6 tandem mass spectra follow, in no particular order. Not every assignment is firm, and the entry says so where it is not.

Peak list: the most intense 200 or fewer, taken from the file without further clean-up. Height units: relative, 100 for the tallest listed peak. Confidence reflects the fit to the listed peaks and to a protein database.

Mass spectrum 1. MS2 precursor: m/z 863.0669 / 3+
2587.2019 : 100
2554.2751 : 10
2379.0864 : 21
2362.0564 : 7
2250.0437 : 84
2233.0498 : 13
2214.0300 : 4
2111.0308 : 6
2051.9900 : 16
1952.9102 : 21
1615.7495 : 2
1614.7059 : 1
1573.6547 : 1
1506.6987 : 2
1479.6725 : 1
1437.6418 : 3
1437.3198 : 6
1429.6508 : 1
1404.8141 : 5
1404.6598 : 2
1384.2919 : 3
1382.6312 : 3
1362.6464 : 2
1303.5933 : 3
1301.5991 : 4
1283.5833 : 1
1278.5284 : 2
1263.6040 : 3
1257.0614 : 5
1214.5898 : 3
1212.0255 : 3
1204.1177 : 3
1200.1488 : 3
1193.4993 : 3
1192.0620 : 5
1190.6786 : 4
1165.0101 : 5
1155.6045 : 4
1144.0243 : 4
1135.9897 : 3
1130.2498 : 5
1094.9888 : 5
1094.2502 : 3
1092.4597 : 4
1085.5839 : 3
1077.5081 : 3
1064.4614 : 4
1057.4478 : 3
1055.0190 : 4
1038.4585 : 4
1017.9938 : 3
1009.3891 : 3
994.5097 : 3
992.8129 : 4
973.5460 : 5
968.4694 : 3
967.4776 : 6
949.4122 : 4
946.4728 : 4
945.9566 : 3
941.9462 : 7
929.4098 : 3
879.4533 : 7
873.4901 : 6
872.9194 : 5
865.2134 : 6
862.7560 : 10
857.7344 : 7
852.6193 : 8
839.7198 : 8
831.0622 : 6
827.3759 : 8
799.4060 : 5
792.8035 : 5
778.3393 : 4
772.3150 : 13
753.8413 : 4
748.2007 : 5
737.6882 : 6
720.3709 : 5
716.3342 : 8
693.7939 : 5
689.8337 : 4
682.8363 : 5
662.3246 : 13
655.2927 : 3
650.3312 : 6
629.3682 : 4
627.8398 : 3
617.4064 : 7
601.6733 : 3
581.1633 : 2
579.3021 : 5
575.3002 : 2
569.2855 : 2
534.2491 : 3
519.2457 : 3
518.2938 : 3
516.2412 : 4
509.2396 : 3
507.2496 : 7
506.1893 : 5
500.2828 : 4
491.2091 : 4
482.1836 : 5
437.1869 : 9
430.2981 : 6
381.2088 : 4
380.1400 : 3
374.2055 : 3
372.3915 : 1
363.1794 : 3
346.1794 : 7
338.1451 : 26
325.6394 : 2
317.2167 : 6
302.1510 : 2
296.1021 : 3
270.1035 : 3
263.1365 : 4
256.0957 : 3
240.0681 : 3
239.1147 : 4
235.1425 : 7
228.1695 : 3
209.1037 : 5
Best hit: no confident match

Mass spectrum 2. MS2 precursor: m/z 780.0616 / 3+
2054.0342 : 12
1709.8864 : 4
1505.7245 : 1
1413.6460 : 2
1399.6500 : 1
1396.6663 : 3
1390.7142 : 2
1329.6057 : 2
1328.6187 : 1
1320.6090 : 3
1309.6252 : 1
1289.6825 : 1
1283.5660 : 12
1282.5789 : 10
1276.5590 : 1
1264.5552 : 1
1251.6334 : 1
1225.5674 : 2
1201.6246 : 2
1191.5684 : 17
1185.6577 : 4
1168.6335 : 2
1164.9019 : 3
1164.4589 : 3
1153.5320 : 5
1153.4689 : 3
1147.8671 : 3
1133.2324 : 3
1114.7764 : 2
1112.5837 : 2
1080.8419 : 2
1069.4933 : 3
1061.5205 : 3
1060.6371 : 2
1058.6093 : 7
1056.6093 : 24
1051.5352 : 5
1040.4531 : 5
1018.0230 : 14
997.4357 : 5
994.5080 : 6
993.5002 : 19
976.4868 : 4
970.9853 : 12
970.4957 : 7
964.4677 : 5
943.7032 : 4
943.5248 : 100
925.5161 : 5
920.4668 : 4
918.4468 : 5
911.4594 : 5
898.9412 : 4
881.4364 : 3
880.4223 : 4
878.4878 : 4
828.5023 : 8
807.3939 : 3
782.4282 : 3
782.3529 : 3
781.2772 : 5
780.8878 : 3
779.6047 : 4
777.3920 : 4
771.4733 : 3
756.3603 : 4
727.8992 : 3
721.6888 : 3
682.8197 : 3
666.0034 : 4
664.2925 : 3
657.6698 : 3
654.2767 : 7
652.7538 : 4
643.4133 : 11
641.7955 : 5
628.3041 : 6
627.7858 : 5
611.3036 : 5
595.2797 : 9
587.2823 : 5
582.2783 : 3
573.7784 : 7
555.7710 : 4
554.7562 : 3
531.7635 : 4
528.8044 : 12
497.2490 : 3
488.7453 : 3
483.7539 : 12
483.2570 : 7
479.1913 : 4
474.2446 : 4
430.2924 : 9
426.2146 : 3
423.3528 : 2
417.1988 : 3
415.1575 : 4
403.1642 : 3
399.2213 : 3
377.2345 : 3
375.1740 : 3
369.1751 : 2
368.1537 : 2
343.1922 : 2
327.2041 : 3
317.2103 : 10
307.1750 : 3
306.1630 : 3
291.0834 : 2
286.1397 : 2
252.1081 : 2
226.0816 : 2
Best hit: N(+0.98)GLLTEHNIC(+57.02)EIN(+0.98)GQNVIGLK
Conf.: very likely, 95%
Also possible: n/a
Mods: deamidation on N1, carbamidomethylation on C10 and deamidation on N13; Formula: C99H164N28O35S; Monoisotopic mass: 2337.1635 Da; Explained intensity: 45%; Order taken from the database: N1-L3, T5-E6, H7-N8, N16-K21
Assigned peaks: 643.4133 y6, 771.4733 y7, 828.5023 y8, 943.5248 y9, 1056.6093 y10, 528.8044 y10(2+), 1185.6577 y11, 1709.8864 y15, 970.4957 y17(2+), 286.1397 b3, 399.2213 b4, 880.4223 b8, 993.5002 b9, 497.2490 b9(2+), 1153.5320 b10, 1282.5789 b11, 641.7955 b11(2+), 1168.6335 y11-NH3, 911.4594 y16-NH3(2+), 1018.0230 y18-H2O(2+), 611.3036 b6-H2O, 375.1740 b7-NH3(2+), 976.4868 b9-NH3, 488.7453 b9-NH3(2+), 1264.5552 b11-H2O, 252.1081 int HN, 327.2041 int NVI, 403.1642 int IC(+57.02)E, 415.1575 int N(+0.98)GQN, 994.5080 b9 iso1

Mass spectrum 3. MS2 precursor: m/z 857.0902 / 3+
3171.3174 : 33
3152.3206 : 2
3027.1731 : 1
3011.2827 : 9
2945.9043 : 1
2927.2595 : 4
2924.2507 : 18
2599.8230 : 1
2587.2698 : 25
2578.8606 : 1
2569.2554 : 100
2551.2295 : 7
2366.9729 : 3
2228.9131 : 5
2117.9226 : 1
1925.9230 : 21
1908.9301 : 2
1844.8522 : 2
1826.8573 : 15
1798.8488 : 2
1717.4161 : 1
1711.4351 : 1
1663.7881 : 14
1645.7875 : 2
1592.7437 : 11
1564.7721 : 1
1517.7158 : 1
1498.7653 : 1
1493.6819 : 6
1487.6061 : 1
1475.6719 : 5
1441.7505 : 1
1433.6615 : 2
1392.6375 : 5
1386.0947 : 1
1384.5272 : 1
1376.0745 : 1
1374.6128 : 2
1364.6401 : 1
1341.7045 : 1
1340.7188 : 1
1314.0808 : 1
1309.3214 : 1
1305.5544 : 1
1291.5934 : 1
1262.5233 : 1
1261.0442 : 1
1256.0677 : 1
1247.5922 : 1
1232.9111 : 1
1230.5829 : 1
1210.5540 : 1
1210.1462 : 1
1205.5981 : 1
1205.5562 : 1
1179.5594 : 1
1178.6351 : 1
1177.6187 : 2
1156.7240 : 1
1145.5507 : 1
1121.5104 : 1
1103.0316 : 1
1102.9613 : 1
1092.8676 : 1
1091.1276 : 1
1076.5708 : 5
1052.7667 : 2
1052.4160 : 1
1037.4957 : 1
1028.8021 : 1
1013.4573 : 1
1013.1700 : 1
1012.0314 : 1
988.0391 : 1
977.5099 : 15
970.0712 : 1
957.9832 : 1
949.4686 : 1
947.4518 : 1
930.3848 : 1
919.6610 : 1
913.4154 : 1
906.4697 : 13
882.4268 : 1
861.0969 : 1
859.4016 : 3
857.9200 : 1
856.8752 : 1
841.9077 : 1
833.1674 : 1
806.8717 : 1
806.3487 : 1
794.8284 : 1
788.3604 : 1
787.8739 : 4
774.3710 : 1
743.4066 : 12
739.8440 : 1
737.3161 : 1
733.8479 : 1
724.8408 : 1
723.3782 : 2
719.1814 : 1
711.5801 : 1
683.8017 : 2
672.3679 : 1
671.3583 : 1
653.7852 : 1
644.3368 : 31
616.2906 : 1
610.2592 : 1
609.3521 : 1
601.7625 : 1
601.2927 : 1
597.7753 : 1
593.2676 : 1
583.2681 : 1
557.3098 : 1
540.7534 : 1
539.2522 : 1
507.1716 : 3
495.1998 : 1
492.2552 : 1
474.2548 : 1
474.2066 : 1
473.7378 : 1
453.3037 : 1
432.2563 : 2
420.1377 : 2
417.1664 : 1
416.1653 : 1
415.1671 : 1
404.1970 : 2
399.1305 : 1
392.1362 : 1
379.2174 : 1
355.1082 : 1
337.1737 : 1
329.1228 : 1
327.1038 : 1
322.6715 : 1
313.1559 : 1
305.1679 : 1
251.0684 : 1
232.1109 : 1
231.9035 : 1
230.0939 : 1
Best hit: KTHIQDNHDGT(-18.01)YTVAYVPDVTGR
Conf.: long shot, 15%
Also possible: KTHIQDNHD(-18.01)GTYTVAYVPDVTGR - long shot, 15%
Assigned peaks for the first candidate: 432.2563 y4, 644.3368 y6, 322.6715 y6(2+), 743.4066 y7, 906.4697 y8, 977.5099 y9, 1076.5708 y10, 1177.6187 y11, 723.3782 b6, 1392.6375 b12, 1493.6819 b13, 1592.7437 b14, 1663.7881 b15, 1826.8573 b16, 1925.9230 b17, 1374.6128 b12-H2O, 1475.6719 b13-H2O, 787.8739 b14-H2O(2+), 788.3604 b14-NH3(2+), 1645.7875 b15-H2O, 1364.6401 a12, 1798.8488 a16, 2569.2554 precursor

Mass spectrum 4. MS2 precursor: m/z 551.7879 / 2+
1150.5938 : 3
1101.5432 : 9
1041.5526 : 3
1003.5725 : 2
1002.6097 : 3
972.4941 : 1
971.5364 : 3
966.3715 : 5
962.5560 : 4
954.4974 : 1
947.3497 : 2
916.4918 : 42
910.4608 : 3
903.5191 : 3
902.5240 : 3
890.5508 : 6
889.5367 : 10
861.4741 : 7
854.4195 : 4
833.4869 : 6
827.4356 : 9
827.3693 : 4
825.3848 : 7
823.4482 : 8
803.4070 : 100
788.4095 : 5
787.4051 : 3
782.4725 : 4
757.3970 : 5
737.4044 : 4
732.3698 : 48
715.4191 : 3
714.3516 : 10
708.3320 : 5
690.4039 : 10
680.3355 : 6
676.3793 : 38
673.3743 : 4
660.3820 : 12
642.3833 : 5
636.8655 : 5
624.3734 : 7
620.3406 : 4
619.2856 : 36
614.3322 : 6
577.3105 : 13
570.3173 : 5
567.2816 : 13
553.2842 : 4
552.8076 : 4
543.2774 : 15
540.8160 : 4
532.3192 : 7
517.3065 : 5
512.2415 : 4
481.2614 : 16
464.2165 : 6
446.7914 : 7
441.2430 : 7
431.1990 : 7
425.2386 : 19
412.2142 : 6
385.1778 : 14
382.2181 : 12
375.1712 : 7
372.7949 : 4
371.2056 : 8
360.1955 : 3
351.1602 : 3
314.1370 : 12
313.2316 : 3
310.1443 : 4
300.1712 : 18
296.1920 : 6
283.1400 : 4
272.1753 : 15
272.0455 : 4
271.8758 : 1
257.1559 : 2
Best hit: WLAISFASAH
Conf.: near certain, 99%
Also possible: n/a
Mods: none; Formula: C53H75N13O13; Monoisotopic mass: 1101.5607 Da; Explained intensity: 41%; Order taken from the database: S5-H10
Assigned peaks: 619.2856 y6, 310.1443 y6(2+), 732.3698 y7, 803.4070 y8, 916.4918 y9, 300.1712 b2, 371.2056 b3, 714.3516 y7-H2O, 272.1753 a2, 543.2774 precursor-NH3(2+)

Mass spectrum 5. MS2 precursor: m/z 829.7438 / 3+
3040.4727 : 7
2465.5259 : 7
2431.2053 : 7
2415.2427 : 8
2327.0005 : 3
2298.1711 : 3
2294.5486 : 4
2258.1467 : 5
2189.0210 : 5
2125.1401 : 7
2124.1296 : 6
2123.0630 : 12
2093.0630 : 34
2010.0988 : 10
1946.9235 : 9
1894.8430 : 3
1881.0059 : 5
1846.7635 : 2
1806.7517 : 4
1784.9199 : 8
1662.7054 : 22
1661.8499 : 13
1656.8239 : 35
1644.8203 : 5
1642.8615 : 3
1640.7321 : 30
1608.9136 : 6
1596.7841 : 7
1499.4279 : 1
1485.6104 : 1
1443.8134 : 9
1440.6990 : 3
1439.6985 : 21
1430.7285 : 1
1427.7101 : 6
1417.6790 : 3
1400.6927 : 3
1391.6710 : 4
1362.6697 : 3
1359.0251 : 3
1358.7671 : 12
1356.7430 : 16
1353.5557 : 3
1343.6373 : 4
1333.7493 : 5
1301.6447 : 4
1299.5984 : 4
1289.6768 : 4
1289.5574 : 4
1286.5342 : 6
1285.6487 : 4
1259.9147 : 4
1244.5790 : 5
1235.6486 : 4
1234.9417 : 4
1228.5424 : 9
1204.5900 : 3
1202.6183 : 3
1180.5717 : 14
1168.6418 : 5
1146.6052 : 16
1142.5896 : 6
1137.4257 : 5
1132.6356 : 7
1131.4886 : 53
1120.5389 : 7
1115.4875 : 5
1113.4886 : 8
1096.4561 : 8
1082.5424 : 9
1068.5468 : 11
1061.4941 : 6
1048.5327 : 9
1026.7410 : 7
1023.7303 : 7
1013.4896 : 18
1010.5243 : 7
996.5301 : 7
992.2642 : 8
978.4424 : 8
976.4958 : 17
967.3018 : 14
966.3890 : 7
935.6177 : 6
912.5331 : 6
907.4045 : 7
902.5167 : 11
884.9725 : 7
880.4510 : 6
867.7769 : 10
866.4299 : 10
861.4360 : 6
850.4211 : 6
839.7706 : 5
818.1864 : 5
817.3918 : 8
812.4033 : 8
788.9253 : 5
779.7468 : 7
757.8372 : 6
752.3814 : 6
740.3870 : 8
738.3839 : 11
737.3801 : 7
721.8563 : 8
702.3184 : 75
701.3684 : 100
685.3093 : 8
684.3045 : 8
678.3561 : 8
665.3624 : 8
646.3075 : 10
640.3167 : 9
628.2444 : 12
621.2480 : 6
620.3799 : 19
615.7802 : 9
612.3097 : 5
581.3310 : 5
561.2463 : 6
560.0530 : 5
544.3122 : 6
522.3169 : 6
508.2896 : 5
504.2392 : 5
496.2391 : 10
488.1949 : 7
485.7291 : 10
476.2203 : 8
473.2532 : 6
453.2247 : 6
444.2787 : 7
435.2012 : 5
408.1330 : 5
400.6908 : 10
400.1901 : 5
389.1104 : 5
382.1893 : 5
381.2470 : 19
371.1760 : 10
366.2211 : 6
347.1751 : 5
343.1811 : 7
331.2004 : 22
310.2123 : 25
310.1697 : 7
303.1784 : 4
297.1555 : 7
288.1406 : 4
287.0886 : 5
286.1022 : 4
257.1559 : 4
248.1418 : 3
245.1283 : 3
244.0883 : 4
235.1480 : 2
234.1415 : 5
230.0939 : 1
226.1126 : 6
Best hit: PSQFGGQPC(+57.02)TAPLVAFQPC(+57.02)IPSK
Conf.: very likely, 90%
Also possible: n/a
Mods: carbamidomethylation on C9 and carbamidomethylation on C19; Formula: C111H171N29O32S2; Monoisotopic mass: 2486.2086 Da; Explained intensity: 28%; Order taken from the database: P1-Q7, P8-A11, V14-A15, F16-Q17, P18-C19, S22-K23
Assigned peaks: 234.1415 y2, 331.2004 y3, 444.2787 y4, 701.3684 y6, 976.4958 y8, 1146.6052 y10, 1356.7430 y12, 702.3184 b7, 1131.4886 b11, 1228.5424 b12, 812.4033 y7-NH3, 684.3045 b7-H2O, 685.3093 b7-NH3, 1113.4886 b11-H2O, 310.2123 int PLV, 347.1751 int AFQ, 371.1760 int PC(+57.02)I, 640.3167 int PC(+57.02)TAPL

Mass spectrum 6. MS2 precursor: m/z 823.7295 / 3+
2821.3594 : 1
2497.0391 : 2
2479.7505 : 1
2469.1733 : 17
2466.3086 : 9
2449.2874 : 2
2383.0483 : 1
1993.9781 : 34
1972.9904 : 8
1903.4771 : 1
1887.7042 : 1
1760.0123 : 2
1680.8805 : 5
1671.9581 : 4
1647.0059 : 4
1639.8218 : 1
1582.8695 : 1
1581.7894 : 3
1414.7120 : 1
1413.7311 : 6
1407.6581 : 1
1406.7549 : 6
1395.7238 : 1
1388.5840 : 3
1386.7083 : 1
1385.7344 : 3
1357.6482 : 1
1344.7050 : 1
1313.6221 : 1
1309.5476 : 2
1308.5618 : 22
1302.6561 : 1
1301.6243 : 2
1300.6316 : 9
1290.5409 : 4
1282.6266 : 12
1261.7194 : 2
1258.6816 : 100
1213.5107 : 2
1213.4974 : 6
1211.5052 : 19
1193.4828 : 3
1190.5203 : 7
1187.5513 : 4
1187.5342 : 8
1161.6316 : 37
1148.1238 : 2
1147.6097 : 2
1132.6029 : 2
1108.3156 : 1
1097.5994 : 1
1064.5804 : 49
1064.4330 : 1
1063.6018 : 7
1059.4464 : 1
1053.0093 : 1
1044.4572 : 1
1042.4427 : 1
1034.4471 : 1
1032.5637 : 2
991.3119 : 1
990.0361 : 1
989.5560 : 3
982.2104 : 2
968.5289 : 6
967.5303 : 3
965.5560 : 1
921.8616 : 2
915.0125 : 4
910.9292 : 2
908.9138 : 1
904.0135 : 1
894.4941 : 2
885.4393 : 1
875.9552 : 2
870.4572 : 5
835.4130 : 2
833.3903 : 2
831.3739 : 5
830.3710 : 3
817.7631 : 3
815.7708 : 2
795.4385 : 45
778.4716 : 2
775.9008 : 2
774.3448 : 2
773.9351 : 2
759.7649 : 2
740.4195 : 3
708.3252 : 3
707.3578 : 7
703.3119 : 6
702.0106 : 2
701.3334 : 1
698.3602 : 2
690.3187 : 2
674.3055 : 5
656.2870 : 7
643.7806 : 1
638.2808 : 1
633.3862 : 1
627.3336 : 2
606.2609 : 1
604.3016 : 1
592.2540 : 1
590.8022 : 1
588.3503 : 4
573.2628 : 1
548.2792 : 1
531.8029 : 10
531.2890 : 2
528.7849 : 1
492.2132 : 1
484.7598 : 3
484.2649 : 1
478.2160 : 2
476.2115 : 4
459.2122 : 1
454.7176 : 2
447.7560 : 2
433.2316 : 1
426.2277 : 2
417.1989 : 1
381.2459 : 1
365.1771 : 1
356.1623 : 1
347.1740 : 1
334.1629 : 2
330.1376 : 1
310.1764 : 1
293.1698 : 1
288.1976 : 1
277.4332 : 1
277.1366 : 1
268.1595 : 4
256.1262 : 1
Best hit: EAFQPQEPDFPPPPPDLEQLR and a sodium ion in place of a proton (+21.982 Da), position not fixed by the fragments
Conf.: toss-up, 40%
Also possible: n/a
Assigned peaks: 288.1976 y2, 870.4572 y7, 967.5303 y8, 484.2649 y8(2+), 1064.5804 y9, 1161.6316 y10, 1258.6816 y11, 1639.8218 y14, 1993.9781 y17, 476.2115 b4, 573.2628 b5, 701.3334 b6, 830.3710 b7, 1064.4330 b9, 1211.5052 b10, 1308.5618 b11, 1053.0093 y18-NH3(2+), 1193.4828 b10-H2O, 1290.5409 b11-H2O, 1388.5840 b12-NH3, 2469.1733 precursor, 347.1740 int AFQ

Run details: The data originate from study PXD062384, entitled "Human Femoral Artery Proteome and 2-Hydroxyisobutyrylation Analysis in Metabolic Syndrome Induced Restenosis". The sample was prepared from Homo sapiens. The protease here was trypsin. Data were collected on timsTOF Pro. Fragment peaks have been charge-reduced to 1+ wherever their charge could be determined.